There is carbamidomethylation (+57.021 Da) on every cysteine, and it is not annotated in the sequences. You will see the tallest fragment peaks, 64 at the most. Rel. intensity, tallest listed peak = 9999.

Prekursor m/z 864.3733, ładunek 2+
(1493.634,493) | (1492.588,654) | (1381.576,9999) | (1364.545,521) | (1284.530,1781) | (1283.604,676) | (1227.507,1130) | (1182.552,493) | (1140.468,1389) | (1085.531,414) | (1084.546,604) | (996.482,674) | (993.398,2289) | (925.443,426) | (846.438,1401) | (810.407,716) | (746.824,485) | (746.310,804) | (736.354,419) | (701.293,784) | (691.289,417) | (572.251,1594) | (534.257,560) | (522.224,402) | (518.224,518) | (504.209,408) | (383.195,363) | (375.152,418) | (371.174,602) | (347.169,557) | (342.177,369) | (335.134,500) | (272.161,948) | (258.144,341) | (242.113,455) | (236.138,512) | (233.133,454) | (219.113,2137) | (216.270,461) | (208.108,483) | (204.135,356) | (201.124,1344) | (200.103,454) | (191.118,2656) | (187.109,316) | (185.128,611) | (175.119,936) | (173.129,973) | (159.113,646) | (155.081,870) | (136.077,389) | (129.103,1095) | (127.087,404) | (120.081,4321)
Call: FAQPGSFEYEYAM(+31.99)R (highly likely, 85%)
Modifications: dioxidation on M13; Formula: C78H106N18O25S; From protein: Non-POU domain-containing octamer-binding protein (NONO, Q15233); Protein positions: 257-270; Species: Homo sapiens; Neutral mass: 1726.732 Da
Explained peaks:
* 175.119 = y1
* 572.251 = y4
* 701.293 = y5
* 993.398 = y7
* 1140.468 = y8
* 1227.507 = y9
* 1284.530 = y10
* 1381.576 = y11
* 691.289 = y11++
* 219.113 = b2
* 347.169 = b3
* 1364.545 = y11-NH3
* 746.310 = y12-H2O++
* 191.118 = a2
* 127.087 = int PG-CO
* 155.081 = int PG
* 200.103 = int AQ
* 242.113 = int PGS
* 518.224 = int PGSFE
* 120.081 = imm F
* 136.077 = imm Y

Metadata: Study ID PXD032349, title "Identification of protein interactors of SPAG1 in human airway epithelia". Sampled organism(s): Homo sapiens. Proteolytic enzyme: trypsin. The instrument in this experiment was Q Exactive HF; ions were fragmented by HCD.